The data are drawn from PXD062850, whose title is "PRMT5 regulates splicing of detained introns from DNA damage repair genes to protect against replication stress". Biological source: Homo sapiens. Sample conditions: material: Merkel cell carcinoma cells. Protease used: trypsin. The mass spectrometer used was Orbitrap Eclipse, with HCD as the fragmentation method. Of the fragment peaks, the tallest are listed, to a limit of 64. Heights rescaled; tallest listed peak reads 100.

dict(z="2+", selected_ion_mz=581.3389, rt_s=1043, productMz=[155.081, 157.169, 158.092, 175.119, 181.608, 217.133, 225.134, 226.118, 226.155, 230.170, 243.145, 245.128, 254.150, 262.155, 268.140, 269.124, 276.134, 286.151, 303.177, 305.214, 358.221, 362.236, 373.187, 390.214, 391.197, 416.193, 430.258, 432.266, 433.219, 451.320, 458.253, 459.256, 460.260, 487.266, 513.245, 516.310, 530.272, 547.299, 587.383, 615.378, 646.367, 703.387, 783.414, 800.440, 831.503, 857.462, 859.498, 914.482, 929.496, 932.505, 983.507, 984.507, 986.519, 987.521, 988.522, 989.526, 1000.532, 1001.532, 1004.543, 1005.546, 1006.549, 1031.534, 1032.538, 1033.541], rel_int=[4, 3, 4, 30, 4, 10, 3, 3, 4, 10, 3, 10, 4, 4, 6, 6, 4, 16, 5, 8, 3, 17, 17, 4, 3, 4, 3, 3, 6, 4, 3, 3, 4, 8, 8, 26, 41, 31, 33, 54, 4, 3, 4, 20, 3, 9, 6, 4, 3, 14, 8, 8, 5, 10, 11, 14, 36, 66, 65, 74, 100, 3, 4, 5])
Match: [TMTpro]-GPGVPFQR
Match probability: 99%
Other possibilities: none
Modifications: a TMTpro tag on the N-terminus
Precursor error: +0.5 ppm
Share of listed intensity explained: 37%
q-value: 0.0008
Species: Homo sapiens
Precursor neutral mass: 1160.663 Da
Residues whose order the peaks leave open: P5-F6
Labelled peaks: y1-NH3 158.092, y1 175.119, int. PGV 254.150, y2-NH3 286.151, y2 303.177, whole tag 305.214, b1 362.236, int. PFQ 373.187, y3-NH3 433.219, b3 516.310, y4-NH3 530.272, y4 547.299, a4 587.383, b4 615.378, y5 646.367, y6 703.387, y7-NH3 783.414, y7 800.440, a6 831.503, b6 859.498